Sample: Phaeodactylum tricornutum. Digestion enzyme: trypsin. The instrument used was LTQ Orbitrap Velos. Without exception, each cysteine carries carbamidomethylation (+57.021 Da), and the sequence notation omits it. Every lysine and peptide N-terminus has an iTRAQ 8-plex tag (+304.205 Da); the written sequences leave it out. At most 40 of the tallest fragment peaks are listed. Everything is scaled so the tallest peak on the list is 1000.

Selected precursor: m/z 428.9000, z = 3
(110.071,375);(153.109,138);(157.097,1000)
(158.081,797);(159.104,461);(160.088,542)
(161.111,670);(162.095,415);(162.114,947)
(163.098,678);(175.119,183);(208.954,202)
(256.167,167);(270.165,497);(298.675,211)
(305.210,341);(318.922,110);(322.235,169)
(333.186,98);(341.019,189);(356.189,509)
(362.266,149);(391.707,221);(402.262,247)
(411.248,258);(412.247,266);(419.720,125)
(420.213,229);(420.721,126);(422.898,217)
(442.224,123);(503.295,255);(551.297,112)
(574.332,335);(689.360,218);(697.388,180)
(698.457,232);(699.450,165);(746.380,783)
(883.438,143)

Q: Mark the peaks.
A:
175.119 y(1) +R
333.186 y(3) +TG
503.295 y(5) +GL
574.332 y(6) +A
689.360 y(7) +D
746.380 y(8) +G
883.438 y(9) +H
442.224 y(9) 2+
402.262 b(1) +P
270.165 b(2) 2+ +H
298.675 b(3) 2+ +G
356.189 b(4) 2+ +D
391.707 b(5) 2+ +A
420.213 b(6) 2+ +G
422.898 p-H2O 3+
110.071 H immonium
305.210 intact tag

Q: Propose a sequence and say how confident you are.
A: PHGDAGLTGR - confident, 99%

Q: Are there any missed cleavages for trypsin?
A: No missed cleavages.

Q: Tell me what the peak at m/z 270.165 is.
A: Peak m/z 270.165 -> b(2) 2+: the first 2 residues (PH), charge 2+.